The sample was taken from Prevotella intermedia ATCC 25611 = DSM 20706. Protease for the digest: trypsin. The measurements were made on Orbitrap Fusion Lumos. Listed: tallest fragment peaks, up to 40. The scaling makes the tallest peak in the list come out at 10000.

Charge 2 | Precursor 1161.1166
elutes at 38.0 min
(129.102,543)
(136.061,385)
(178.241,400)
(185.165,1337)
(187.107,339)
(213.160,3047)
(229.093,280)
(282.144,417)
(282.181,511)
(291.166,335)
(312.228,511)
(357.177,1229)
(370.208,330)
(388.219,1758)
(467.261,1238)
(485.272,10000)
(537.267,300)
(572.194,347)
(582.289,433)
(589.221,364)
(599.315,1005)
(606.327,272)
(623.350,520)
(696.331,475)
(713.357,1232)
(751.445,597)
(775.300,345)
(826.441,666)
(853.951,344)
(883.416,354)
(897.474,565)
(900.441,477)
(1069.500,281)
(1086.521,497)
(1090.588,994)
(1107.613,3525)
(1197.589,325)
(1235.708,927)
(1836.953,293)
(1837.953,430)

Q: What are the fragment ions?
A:
129.102 y(1)-H2O
185.165 a(2)
187.107 y(2)-NH3
213.160 b(2)
229.093 int NN
282.144 int PPS
282.181 int PLA
291.166 y(3)
312.228 b(3)
370.208 y(4)-H2O
388.219 y(4)
467.261 y(5)-H2O
485.272 y(5)
582.289 y(6)-NH3
599.315 y(6)
623.350 int PLAINN
696.331 y(7)-NH3
713.357 y(7)
826.441 y(8)
853.951 y(16)++
883.416 b(9)-NH3
897.474 y(9)
900.441 b(9)
1069.500 b(10)-NH3
1086.521 b(10)
1090.588 y(11)-NH3
1107.613 y(11)
1197.589 b(11)-NH3
1235.708 y(12)
1836.953 b(17)
1837.953 b(17) isotope

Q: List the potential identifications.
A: VLVSTDGNNWKPLAINNPPSGK
Reliability: very strong, 99%